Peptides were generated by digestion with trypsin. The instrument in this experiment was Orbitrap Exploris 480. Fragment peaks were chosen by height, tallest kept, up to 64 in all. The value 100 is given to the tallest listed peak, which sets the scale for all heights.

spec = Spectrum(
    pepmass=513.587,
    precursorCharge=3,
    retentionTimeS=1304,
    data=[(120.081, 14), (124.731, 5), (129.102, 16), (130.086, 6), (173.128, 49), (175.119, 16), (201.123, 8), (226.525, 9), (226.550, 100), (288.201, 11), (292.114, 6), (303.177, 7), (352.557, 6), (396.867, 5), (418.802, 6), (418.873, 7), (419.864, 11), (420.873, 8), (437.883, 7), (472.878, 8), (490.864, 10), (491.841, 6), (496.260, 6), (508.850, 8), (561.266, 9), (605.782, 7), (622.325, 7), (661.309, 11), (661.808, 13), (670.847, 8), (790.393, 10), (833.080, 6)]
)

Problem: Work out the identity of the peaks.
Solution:
immonium F 120.08
a2+ 173.13
y1+ 175.12
b2+ 201.12
y2+ 303.18
y4+ 561.27
y10++ 605.78
y11-NH3++ 661.31
y11-NH3++ iso1 661.81
y6+ 790.39

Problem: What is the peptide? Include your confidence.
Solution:
* SLQGSFETKEEQR	99%

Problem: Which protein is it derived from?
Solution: Uncharacterized protein (FOMPIDRAFT_1022051, S8EKK7, Fomitopsis schrenkii), residues 138 to 150.

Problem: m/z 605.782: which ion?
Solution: You are looking at y10++ at m/z 605.782, which corresponds to the last 10 residues (GSFETKEEQR), charge 2+.